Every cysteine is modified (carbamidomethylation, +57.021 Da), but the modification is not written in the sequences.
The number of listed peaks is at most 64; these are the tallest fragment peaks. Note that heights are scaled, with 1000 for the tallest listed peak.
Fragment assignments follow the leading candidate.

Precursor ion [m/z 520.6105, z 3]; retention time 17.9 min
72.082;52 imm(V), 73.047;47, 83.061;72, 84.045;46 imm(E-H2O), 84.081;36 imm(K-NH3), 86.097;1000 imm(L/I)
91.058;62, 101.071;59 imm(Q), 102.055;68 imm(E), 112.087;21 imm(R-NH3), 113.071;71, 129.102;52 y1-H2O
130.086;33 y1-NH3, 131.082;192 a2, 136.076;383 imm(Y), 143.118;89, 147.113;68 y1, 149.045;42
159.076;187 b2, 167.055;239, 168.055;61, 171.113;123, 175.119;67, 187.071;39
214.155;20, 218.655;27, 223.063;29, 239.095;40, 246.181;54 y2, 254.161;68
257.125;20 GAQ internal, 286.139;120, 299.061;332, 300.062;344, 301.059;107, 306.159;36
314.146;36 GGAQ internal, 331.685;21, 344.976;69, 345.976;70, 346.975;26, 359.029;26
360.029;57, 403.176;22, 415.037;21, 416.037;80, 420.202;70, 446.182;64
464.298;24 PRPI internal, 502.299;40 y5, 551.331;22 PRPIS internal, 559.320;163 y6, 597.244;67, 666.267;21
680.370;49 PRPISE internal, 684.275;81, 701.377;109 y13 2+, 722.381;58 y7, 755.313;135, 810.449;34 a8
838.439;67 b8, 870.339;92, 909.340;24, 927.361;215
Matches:
1) ASPRPISEYGGAQVK 90%
Chemical formula: C68H110N20O22; Precursor mass error: -0.4 ppm; Backbone bonds with an ion: 6 of 14; Protein match: Uncharacterized protein (CCNA_02219, A0A0H3C9A3); Protein positions: 99-113

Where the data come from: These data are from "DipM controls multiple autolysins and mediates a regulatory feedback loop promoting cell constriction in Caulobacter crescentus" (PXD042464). Sampled organism(s): Caulobacter vibrioides. Recorded for this sample: strain: NA1000 derivative; material: cells; extract: anti-FLAG co-immunoprecipitation after formaldehyde crosslinking. Proteins were subjected to digestion with trypsin. Precursors were fragmented using HCD; instrument: Q Exactive Plus.